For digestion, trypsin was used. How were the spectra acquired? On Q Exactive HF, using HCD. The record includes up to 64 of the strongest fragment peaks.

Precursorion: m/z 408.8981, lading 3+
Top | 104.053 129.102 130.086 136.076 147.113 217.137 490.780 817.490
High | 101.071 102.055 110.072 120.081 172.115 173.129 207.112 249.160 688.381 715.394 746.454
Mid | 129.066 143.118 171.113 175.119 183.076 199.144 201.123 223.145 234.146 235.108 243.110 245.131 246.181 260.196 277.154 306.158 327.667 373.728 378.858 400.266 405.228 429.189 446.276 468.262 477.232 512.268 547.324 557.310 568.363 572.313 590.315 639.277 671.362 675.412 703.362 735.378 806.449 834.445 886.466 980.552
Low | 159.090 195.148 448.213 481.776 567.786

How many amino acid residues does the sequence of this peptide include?
11 residues in total.

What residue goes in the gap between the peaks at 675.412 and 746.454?
Gap: 71.042 | Match: alanine (A) | Residue mass: 71.037

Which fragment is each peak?
147.113 (y1 +K), 246.181 (y2 +V), 675.412 (y6), 746.454 (y7 +A), 373.728 (y7^2+), 817.490 (y8 +A), 980.552 (y9 +Y), 490.780 (y9^2+), 547.324 (y10^2+ +L), 245.131 (b2 +ML), 129.102 (y1-H2O), 130.086 (y1-NH3), 201.123 (y4-NH3^2+), 481.776 (y9-H2O^2+), 217.137 (a2), 207.112 (int YA-CO), 235.108 (int YA), 249.160 (int LY-CO), 277.154 (int LY), 104.053 (imm. M), 136.076 (imm. Y)

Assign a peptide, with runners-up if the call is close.
MLYAATRATVK
Estimated probability: 99%
Lower-ranked matches: none in contention

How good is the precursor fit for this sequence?
Computed m/z 408.8972, giving +2.3 ppm error.

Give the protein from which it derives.
Twinfilin-2 (Twf2, Q9Z0P5), residues 99 to 109.

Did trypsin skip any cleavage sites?
1 in total, after R7.